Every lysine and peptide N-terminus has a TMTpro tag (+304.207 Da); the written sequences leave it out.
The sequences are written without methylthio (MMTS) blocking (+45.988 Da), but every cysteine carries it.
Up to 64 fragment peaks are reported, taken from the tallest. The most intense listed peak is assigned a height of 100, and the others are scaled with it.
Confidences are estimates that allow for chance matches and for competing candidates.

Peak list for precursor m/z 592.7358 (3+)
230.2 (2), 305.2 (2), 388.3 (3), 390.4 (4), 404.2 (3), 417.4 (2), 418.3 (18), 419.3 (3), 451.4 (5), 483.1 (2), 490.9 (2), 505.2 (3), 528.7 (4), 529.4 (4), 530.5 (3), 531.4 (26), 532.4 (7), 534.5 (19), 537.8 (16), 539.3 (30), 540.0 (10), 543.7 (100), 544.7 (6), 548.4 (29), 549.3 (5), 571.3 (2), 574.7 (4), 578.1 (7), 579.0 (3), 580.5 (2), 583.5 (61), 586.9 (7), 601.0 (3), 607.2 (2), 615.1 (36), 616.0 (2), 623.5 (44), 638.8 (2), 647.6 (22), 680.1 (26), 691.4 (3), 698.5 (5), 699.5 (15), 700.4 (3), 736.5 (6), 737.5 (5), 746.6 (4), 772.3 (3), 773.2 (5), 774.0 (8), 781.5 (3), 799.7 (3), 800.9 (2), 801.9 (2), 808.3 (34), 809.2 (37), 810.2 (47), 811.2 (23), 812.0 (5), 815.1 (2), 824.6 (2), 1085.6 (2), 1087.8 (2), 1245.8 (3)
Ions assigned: {"451.4": "y(1) +K", "548.4": "y(2) +P", "539.3": "y(4)^2+ +PK", "1245.8": "y(6) +PA", "623.5": "y(6)^2+", "680.1": "y(7)^2+ +I", "418.3": "b(1) +I", "531.4": "b(2) +I", "699.5": "b(4) +PA", "615.1": "b(6)^2+ +PK", "419.3": "b(1) 13C", "532.4": "b(2) 13C", "549.3": "y(2) 13C", "700.4": "b(4) 13C"}
Suggested sequence: IIPAPKPK, probability 99%
Elemental formula: C66[13C]21H149N13[15N]6O18; Mass error: +0.1 ppm; Cleavages seen: 5 of 7; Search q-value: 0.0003; Measured neutral mass: 1775.186 Da; Residues the ladder does not order: P3-A4, P5-K6

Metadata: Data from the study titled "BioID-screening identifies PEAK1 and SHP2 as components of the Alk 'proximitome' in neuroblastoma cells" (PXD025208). Derived from Homo sapiens. Sample details: strain: neuroblastoma cell line expressing inducible ALK-BirA*; material: cells; extract: streptavidin pull-down of biotinylated proteins. Proteins were cut into peptides with trypsin. Mass spectrometer Orbitrap Fusion Lumos, fragmentation CID. Fragments were measured at unit resolution, so match them within 0.5 m/z.